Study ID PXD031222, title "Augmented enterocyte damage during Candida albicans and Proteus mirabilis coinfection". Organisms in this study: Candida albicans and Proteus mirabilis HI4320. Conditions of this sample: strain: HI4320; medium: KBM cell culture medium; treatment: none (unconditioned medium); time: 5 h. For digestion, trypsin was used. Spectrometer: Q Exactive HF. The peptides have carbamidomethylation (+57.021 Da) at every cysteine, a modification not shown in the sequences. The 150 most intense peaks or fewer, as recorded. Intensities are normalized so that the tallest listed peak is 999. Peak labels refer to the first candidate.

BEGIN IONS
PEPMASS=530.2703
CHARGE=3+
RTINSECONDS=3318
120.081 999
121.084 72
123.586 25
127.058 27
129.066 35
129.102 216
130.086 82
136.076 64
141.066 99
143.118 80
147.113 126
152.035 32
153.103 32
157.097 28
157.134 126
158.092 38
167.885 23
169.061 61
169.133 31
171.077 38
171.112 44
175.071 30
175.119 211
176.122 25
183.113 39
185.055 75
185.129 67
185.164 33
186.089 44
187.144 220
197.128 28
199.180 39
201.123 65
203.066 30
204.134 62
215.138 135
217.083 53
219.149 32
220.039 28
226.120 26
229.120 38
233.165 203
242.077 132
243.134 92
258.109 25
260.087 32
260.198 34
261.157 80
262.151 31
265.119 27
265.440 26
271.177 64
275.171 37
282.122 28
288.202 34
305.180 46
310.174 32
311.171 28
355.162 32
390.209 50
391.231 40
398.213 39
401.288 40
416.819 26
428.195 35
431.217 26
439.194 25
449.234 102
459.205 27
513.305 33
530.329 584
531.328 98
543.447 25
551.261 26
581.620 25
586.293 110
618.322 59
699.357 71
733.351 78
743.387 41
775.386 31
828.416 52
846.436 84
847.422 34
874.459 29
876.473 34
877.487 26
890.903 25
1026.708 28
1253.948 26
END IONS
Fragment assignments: [(120.081, "immonium F"), (129.102, "y(1)-H2O"), (233.165, "a(2)"), (242.077, "internal DSG-H2O"), (147.113, "y(1)"), (586.293, "y(6)"), (449.234, "y(5)"), (130.086, "y(1)-NH3"), (261.157, "b(2)"), (121.084, "immonium F isotope"), (204.134, "y(2)"), (828.416, "y(8)"), (275.171, "y(3)"), (260.087, "internal DSG"), (431.217, "y(5)-H2O")]
Top candidate: FLDSGLQEIHSSAGK [99%]
Modifications: none
Chemical formula: C69H109N19O24
Intensity explained: 36%
Bond coverage: 7 of 14
Protein match: PF03932 family protein CutC (cutC, B4ETN7)
Protein positions: 187-201
Species: Proteus mirabilis
Measured neutral mass: 1587.789 Da
Order taken from the database: F1-L2, D3-Q7, E8-I9